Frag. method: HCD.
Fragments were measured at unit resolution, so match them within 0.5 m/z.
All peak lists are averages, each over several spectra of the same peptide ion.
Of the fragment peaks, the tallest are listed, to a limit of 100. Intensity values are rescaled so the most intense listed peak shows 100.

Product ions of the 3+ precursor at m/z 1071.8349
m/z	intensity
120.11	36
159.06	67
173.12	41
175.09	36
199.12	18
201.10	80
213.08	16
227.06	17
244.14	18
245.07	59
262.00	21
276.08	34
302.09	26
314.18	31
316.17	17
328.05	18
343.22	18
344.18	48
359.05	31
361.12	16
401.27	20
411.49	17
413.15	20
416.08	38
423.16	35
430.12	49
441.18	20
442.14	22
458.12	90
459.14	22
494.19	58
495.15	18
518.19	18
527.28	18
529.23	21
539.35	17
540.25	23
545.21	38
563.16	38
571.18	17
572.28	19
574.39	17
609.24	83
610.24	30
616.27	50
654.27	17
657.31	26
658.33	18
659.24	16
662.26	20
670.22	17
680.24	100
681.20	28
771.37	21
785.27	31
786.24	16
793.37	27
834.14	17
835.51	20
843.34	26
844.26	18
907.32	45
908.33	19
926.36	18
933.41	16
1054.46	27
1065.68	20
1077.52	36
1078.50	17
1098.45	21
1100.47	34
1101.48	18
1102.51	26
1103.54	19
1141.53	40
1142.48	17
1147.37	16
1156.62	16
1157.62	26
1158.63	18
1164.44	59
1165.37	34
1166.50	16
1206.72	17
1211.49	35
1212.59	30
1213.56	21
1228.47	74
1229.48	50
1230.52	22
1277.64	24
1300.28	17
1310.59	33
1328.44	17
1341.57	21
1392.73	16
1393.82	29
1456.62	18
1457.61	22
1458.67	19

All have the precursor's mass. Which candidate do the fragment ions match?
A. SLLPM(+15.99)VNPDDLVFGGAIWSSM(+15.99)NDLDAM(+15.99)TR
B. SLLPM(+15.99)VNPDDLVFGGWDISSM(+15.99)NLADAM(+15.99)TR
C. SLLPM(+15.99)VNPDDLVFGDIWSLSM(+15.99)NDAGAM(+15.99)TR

Candidate B, SLLPM(+15.99)VNPDDLVFGGWDISSM(+15.99)NLADAM(+15.99)TR.

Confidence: 99%
Peaks accounted for: 120.11 = imm. F; 159.06 = imm. W; 173.12 = a2; 175.09 = y1; 201.10 = b2; 276.08 = y2; 314.18 = b3; 423.16 = y3; 494.19 = y4; 495.15 = y4 isotope; 540.25 = b5-H2O; 571.18 = y10++; 609.24 = y5; 610.24 = y5 isotope; 657.31 = b6; 662.26 = y6-H2O; 680.24 = y6; 681.20 = y6 isotope; 771.37 = b7; 793.37 = y7; 907.32 = y8; 908.33 = y8 isotope; 1054.46 = y9; 1098.45 = b10; 1141.53 = y10; 1142.48 = y10 isotope; 1211.49 = b11 or b22++; 1228.47 = y11; 1229.48 = y11 isotope; 1310.59 = b12; 1328.44 = y24++; 1341.57 = y12; 1456.62 = y13; 1457.61 = b13; 1458.67 = b13 isotope